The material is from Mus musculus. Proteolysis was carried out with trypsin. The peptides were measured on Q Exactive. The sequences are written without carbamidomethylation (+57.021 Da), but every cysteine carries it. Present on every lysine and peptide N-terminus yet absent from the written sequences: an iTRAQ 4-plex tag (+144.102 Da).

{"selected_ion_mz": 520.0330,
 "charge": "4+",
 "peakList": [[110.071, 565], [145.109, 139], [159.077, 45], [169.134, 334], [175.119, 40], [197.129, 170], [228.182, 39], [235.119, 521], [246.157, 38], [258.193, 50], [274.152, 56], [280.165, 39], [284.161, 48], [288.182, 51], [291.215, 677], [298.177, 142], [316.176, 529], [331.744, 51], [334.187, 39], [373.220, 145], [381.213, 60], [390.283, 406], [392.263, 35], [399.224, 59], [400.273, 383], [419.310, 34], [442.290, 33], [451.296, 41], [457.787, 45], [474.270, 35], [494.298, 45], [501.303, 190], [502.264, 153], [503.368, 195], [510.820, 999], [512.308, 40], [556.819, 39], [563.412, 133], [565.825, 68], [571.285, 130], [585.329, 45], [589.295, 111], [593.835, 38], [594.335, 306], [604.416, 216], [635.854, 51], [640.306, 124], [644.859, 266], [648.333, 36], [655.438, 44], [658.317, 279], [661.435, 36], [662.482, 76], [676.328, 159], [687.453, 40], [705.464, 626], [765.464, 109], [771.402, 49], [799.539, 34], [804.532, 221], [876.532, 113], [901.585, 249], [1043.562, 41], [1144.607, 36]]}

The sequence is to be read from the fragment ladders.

Precursor m/z 520.0330, charge 4+, neutral mass 2076.103 Da.

y series read C-terminus first; origin at water plus a proton (19.018):
y1 291.215: +272.197 = K(+144.10)
y2 563.412: +272.197 = K(+144.10)
y3 662.482: +99.070 = V
y4 799.539: +137.057 = H
From the last y ion to the whole peptide (MH+): 1277.57 = a gap, left open

b ions read from the N-terminal end; the starting point is a proton (1.007):
b1 258.193: +257.186 = L/I with the terminal +144.10
b2 373.220: +115.027 = D
b3 502.264: +129.044 = E
b4 589.295: +87.031 = S
b5 676.328: +87.033 = S

Across the two ladders, b 676.328 to the complement of y 799.539: 602.25 = a gap, left open

Sequence with mass gaps: LDESS<602.25>HVKK. Read L as L or I.

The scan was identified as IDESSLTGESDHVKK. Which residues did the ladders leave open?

602.25 = LTGESD (calculated 602.255)
Peptide mass: 2076.106 Da (calculated).

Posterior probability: 0.99
Fragment assignments: y1 = 291.215; immonium H = 110.071; y4++ = 400.273; y8++ = 594.335; b5-H2O = 658.317; y9++ = 644.859; y6++ = 501.303; b5 = 676.328; b3 = 502.264; b2 = 373.220; intact tag = 145.109; y2 = 563.412; b4-H2O = 571.285; b4 = 589.295; y3 = 662.482; y7++ = 565.825; y3++ = 331.744; y9-H2O++ = 635.854; b1 = 258.193; b6-H2O = 771.402; y5++ = 457.787; y8-H2O++ = 585.329; y7-H2O++ = 556.819; a5 = 648.333; a3 = 474.270; y4 = 799.539